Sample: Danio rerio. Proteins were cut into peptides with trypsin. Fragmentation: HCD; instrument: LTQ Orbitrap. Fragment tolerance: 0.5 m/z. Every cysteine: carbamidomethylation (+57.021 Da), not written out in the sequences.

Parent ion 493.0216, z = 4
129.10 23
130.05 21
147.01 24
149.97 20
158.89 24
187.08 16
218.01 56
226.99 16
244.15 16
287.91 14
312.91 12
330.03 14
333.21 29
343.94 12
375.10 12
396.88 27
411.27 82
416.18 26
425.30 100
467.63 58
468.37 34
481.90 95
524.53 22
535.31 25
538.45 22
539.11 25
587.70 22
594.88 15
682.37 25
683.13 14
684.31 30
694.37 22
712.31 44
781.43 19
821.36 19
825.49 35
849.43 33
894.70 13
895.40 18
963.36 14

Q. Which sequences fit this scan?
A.
1) IGWRPGASHLLVFTTDAK (high)

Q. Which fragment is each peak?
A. y1-18 129.10, y1 147.01, y2 or y4^2+ 218.01, y3 333.21, y11^3+ 411.27, y4-18 416.18, b9^2+ 481.90, y5 535.31, b10^2+ or y15^3+ 538.45, b11^2+ 594.88, y6 682.37, y7 781.43, b8 825.49